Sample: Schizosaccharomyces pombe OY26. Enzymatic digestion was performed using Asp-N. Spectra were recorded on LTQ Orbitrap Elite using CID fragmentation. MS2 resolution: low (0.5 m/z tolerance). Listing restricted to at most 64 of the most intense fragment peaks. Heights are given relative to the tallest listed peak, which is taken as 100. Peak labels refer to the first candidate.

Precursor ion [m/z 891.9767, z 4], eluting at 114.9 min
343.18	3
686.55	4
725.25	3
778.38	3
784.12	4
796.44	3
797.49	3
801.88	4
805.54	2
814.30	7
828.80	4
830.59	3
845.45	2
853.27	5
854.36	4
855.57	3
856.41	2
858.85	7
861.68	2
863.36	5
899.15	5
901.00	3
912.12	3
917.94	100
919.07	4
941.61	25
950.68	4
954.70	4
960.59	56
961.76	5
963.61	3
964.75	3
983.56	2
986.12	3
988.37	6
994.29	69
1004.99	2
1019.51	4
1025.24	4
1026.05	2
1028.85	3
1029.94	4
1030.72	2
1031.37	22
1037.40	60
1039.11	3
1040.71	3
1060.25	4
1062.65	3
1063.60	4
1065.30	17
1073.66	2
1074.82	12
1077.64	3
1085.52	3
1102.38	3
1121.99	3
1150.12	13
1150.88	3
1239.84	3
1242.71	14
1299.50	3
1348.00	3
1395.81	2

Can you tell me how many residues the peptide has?
Length: 37 residues.

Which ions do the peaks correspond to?
917.94 [y(29)^3]; 994.29 [y(32)^3]; 1037.40 [y(33)^3]; 960.59 [y(31)^3]; 941.61 [y(19)-18^2 or y(30)^3]; 1031.37 [y(33)-18^3]; 1065.30 [y(22)^2]; 1242.71 [y(26)^2]; 1150.12 [y(24)^2]; 1074.82 [y(34)^3]; 814.30 [b(8)]; 1060.25 [b(23)^2]; 1063.60 [b(11)-18]; 343.18 [b(3)]; 986.12 [y(20)^2]; 796.44 [b(8)-18]; 901.00 [y(18)^2]

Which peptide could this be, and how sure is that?
DLNIETGAGPLGQGIASAVGLAIGKAHSAAVYNKPGF
Confidence: 0.99
Alternative assignments: none in contention

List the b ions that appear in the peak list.
b3, b8 and b23.